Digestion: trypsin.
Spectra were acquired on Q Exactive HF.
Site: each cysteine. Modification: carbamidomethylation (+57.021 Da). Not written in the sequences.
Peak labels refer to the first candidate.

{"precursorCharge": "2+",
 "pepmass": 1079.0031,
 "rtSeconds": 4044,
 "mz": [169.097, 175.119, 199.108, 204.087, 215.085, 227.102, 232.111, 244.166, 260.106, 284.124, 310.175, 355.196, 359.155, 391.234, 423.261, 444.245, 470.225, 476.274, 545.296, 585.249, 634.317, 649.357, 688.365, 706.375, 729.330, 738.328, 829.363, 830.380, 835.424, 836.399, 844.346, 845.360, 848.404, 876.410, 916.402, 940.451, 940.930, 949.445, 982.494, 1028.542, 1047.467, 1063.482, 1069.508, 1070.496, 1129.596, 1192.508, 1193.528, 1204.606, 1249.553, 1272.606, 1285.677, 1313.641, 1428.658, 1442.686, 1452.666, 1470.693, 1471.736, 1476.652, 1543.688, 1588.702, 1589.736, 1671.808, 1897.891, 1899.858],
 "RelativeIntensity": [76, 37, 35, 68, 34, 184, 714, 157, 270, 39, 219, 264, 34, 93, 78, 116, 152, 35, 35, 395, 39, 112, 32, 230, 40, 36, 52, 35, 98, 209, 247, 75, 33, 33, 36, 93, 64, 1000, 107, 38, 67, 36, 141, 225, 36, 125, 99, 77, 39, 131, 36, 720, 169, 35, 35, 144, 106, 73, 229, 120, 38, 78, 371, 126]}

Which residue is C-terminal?
K, lysine.

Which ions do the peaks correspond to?
310.18  y2
423.26  y3
649.36  y5
706.38  y6
835.42  y7
982.49  y8
1069.51  y9
1313.64  y11
1428.66  y12
1543.69  y13
1671.81  y14
836.40  y14 2+
1897.89  y16
949.45  y16 2+
260.11  b2
729.33  b6
844.35  b7
688.37  y6-H2O
940.45  y16-H2O 2+
940.93  y16-NH3 2+
232.11  a2
1070.50  precursor-NH3 2+
199.11  int(PE-CO)
227.10  int(PE)
284.12  int(EGP)
355.20  int(PEK)
359.16  int(KDD)
470.23  int(PEKD)
585.25  int(PEKDD)

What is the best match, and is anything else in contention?
#1 CVPEKDDPFSFEGPEIYK [fairly confident, 90%]

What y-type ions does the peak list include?
y2, y3, y5, y6, y7, y8, y9, y11, y12, y13, y14 and y16.

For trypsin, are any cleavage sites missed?
1, after K5.

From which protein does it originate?
Nucleosome assembly protein 1-like 4 (A0A7M6UCW4), residues 224 to 241 (not unique: other genes encoding it, 3).